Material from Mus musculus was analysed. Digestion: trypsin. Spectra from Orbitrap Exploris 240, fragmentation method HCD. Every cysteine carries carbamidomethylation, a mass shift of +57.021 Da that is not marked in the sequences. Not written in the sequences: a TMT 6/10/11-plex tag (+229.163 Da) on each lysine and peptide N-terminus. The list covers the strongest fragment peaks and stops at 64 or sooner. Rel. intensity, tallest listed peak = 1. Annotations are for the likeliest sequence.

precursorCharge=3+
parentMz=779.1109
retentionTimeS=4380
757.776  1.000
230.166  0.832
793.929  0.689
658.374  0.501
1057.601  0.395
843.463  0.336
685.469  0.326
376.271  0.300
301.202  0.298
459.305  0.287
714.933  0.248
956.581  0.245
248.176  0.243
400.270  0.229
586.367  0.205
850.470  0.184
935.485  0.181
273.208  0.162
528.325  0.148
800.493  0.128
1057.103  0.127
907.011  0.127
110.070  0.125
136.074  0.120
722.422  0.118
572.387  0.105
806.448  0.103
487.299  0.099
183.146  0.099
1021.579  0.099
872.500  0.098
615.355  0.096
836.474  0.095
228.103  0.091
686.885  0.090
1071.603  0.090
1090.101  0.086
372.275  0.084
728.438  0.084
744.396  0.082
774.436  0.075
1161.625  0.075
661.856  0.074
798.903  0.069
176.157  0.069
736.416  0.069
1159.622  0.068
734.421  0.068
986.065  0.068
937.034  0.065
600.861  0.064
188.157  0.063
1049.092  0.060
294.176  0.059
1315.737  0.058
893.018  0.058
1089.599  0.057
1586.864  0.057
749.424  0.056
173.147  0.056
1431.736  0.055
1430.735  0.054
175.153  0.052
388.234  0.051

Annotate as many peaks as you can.
m/z 376.271: y1
m/z 301.202: b1
m/z 400.270: b2
m/z 528.325: b3
m/z 615.355: b4
m/z 728.438: b5
m/z 843.463: b6
m/z 600.861: b7(2+)
m/z 1315.737: b8
m/z 658.374: b8(2+)
m/z 686.885: b9(2+)
m/z 736.416: b10(2+)
m/z 1586.864: b11
m/z 793.929: b11(2+)
m/z 850.470: b12(2+)
m/z 907.011: b13(2+)
m/z 459.305: y2-64
m/z 572.387: y3-64
m/z 685.469: y4-64
m/z 800.493: y5-64
m/z 956.581: y7-64
m/z 1071.603: y8-64
m/z 273.208: a1
m/z 372.275: a2
m/z 757.776: p-64(3+)
m/z 586.367: int. LDK
m/z 230.166: intact tag

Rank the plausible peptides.
AVQSLDKN[+0.9840]GVDLLM[+15.9949]K
Match confidence: very strong

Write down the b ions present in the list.
b1, b2, b3, b4, b5, b6, b7, b8, b9, b10, b11, b12 and b13.

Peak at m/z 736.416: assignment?
Identity of m/z 736.416: b10(2+) - the first 10 residues (AVQSLDKNGV), charge 2+.